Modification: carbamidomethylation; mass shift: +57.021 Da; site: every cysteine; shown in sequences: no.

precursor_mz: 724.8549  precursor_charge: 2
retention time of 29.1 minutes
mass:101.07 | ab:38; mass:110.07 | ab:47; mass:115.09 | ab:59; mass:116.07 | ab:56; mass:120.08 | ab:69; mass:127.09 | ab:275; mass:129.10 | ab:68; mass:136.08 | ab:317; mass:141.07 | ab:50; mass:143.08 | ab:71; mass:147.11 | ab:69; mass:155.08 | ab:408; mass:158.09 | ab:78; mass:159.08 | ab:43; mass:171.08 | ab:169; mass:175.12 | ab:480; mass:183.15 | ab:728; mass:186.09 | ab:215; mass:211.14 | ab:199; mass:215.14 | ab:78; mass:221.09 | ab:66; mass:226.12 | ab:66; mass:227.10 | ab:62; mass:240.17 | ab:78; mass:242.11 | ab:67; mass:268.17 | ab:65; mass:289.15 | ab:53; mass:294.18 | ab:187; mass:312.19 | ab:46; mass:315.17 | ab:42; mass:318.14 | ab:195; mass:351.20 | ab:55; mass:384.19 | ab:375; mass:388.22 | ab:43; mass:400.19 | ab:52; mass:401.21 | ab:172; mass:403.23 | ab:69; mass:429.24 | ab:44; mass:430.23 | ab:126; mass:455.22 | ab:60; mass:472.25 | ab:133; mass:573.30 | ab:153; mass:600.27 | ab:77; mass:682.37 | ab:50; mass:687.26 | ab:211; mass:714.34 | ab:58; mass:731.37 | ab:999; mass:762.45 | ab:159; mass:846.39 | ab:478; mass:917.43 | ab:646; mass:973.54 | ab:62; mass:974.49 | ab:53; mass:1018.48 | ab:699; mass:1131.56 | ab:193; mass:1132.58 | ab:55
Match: YGPLTADGTTAPER
Confidence in the match: high, 99%
Other candidates: nothing close
Modified residues: none; Molecular formula: C62H97N17O23; Calculated monoisotopic mass: 1447.6943 Da; Precursor error: +0.6 ppm; Explained intensity: 76%; Backbone bonds with an ion: 10 of 13; Protein match: Tenascin-X (TNXB, P22105); Observed mass: 1447.695 Da; Residues whose order the peaks leave open: Y1-G2, G8-T9, P12-E13
Peak identities: 127.09 int. GP-CO, 136.08 immonium Y, 141.07 int. GT-H2O, 155.08 int. GP, 158.09 y1-NH3, 159.08 int. GT, 175.12 y1, 183.15 int. PL-CO, 211.14 int. PL, 215.14 int. LT, 221.09 b2, 227.10 int. PE, 268.17 int. GPL, 294.18 int. PLT-H2O, 312.19 int. PLT, 318.14 b3, 384.19 y3-NH3, 401.21 y3, 455.22 y4-NH3, 472.25 y4, 573.30 y5, 714.34 y7-NH3, 731.37 y7, 846.39 y8, 917.43 y9, 1018.48 y10, 1131.56 y11

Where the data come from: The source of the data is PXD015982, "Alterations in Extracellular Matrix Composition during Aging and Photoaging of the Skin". The sample under study is from Homo sapiens. The study examines how intrinsic aging and photoaging change the proteomic composition of the human dermal extracellular matrix. Skin from six donors in two groups (likely young and aged) was sampled at the hip, the inner arm (sun-protected) and the forearm (sun-exposed). Each sample was split into sequential cellular, soluble ECM and insoluble ECM fractions, which were analysed separately. Sample details: material: skin, hip. Peptides were produced with trypsin as the protease. Measurements were performed with LTQ Orbitrap Velos as the instrument.